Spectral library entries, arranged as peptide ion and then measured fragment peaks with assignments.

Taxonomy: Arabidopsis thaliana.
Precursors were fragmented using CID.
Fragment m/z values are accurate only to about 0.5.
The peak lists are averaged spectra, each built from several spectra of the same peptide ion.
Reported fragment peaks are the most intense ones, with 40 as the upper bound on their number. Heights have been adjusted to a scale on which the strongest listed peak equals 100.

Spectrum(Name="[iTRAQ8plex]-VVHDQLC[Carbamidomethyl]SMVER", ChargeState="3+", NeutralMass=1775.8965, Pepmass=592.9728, peaks=[(320.94, 29, "b3^2+"), (378.12, 49, "b4^2+"), (404.31, 55, "b1"), (442.37, 100, "b5^2+"), (451.36, 42), (497.25, 22), (498.84, 33, "b6^2+"), (499.58, 27), (502.52, 28), (503.26, 66, "b2"), (508.23, 24), (556.98, 24), (559.40, 25), (561.49, 22), (564.66, 43), (565.59, 34), (572.74, 25), (577.77, 23), (581.32, 26), (582.50, 25), (583.51, 56), (584.65, 45), (613.62, 28), (616.69, 29), (621.41, 54, "y5"), (622.43, 29), (637.72, 23, "y10^2+"), (638.59, 24), (640.45, 32, "b3"), (678.86, 23), (716.84, 26), (737.23, 32, "b10^2+"), (771.68, 22), (772.54, 30), (781.25, 79, "y6"), (782.34, 30, "y6 13C"), (807.01, 30), (809.24, 30), (894.25, 30, "y7"), (1137.46, 22, "y9")])
Match probability: 99%

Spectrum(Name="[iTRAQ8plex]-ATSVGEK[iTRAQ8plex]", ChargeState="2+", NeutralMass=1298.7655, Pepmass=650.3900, peaks=[(203.27, 5), (450.57, 3), (451.40, 31, "y1"), (452.50, 5, "y1 13C"), (459.38, 8, "b2-H2O"), (562.37, 3, "y2-H2O"), (605.39, 5), (632.55, 12), (637.37, 29, "y3"), (640.27, 22), (720.43, 7, "b5"), (736.51, 20, "y4"), (738.60, 3), (823.54, 20, "y5"), (849.56, 24, "b6"), (850.52, 14, "b6 13C"), (867.50, 7), (925.60, 15), (926.65, 3), (977.65, 12), (978.68, 8), (995.42, 100), (996.62, 60), (997.71, 14), (1077.65, 7), (1078.68, 7), (1079.60, 14), (1080.59, 9), (1081.64, 26), (1082.66, 13), (1083.60, 4), (1135.67, 6), (1136.85, 5), (1137.76, 7), (1141.81, 3), (1151.75, 5), (1152.78, 6), (1153.80, 10), (1154.86, 6), (1158.76, 3)])
Match probability: 99%